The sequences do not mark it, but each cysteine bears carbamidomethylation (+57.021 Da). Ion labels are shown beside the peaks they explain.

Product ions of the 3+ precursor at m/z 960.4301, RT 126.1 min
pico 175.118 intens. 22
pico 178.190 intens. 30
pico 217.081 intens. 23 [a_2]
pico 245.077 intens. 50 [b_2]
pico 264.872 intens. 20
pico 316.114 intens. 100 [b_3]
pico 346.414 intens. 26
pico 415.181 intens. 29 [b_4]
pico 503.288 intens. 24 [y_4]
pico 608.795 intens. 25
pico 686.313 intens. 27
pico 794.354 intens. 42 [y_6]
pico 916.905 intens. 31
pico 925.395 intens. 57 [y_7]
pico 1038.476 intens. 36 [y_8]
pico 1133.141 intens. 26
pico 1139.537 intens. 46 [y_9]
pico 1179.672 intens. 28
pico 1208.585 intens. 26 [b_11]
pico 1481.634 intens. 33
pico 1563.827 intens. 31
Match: DEAVMLVNHQATGDVCTLMMCLQDK (probable)
Chemical formula: C117H195N33O41S5
Intensity explained: 59%
Cleavages seen: 9 of 24
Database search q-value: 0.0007
Protein: Acyl-CoA:lysophosphatidylglycerol acyltransferase 1 (LPGAT1, Q92604)
Residues: 93-117
Organism: Homo sapiens
Order not shown by the fragments: D1-E2, M5-A11, T12-C16, M20-C21, L22-K25

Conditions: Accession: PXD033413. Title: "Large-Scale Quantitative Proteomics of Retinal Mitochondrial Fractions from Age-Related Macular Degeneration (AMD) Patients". The sample originates from Homo sapiens. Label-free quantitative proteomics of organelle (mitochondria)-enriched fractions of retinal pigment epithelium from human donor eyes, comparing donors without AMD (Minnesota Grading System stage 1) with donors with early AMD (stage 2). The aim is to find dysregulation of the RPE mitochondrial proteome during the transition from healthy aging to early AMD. The sample: material: retinal pigment epithelium, organelle-enriched fraction; clinical group: no AMD (Minnesota Grading System stage 1). Digestion of the proteins employed trypsin. These spectra were measured on Orbitrap Fusion Lumos.